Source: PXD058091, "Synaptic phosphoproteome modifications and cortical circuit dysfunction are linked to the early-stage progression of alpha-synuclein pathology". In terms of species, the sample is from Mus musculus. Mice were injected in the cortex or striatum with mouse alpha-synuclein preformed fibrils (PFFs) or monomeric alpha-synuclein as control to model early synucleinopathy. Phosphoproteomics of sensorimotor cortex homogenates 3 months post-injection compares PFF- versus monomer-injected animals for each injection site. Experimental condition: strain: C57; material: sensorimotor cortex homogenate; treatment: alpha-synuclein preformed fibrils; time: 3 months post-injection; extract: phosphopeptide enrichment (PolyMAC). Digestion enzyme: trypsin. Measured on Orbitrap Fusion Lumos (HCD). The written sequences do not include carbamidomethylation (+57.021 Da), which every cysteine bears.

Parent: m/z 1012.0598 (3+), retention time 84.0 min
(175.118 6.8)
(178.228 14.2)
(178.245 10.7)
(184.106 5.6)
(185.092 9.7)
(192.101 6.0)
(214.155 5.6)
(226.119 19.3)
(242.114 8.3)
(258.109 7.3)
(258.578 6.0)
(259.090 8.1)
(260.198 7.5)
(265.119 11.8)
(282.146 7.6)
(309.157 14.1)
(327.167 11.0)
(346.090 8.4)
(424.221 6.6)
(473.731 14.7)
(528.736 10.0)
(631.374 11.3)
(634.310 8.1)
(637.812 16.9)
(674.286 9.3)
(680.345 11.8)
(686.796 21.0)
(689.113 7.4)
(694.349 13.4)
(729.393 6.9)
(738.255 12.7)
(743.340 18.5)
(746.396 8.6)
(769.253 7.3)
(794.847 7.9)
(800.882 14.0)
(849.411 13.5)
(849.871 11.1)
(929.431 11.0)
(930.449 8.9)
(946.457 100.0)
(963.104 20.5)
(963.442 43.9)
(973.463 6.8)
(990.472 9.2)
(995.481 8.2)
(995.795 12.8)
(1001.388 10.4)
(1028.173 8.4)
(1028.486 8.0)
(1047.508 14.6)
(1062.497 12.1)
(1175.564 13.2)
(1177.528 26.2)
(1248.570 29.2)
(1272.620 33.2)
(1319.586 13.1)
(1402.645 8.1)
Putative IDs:
- YTFDFS(ph)EEEDDDAAAADDSNDLEELK (confidence 90%)
Modified residues: phosphorylation on S6
Error: +4.2 ppm
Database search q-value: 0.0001
Source protein: DNA topoisomerase 2-beta (Top2b, Q64511)
Position in protein: 1358-1383
Protein's organism: Mus musculus
Observed mass: 3033.158 Da
Fragment annotation:
| m/z | ion |
|---|---|
| 260.198 | y(2) |
| 265.119 | b(2) |
| 631.374 | y(5) |
| 674.286 | b(5) |
| 746.396 | y(6) |
| 930.449 | y(8)-NH3 |
| 1001.388 | b(8)-H3PO4 |
| 1062.497 | y(9) |
| 1177.528 | y(10) |
| 1248.570 | y(11) |